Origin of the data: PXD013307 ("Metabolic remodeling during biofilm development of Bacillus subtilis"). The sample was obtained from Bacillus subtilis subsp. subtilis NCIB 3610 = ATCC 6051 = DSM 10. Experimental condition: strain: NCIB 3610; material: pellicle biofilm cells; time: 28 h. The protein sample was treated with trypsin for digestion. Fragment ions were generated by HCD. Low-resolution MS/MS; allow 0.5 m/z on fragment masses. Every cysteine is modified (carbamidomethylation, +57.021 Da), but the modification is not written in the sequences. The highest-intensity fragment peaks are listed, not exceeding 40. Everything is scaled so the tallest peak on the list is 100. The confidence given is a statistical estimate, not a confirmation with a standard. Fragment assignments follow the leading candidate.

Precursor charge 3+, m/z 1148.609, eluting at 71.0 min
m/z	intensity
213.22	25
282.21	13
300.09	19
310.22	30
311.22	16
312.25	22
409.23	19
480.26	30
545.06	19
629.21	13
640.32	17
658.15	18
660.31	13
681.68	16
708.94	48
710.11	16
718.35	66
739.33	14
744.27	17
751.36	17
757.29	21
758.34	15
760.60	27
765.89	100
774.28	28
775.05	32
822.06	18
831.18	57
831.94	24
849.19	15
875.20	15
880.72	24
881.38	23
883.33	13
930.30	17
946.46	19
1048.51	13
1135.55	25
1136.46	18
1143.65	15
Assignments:
  310.22 y2
  409.23 y3
  480.26 y4
  744.27 y6
  875.20 y7
  946.46 y8
  629.21 y11^2+
  545.06 b5
  658.15 b6
  757.29 b7
  1048.51 b9
  1135.55 b10
  718.35 b13^2+
  774.28 b14^2+
  831.18 b15^2+
  880.72 b16^2+
  930.30 b17^2+
  640.32 b6-18
  739.33 b7-18
  822.06 b15-18^2+
  1136.46 b10 iso1
Potential peptides: {"SVTQEIVKYSPDSIIVVLTNPVDAMTYAVYK": "firm"}
Modified residues: none | Protein's organism: Bacillus subtilis | Measured neutral mass: 3442.805 Da | Residues whose order the peaks leave open: S1-E5, K8-Y9, P11-S13, L18-N20, P21-D23, T26-Y27, Y30-K31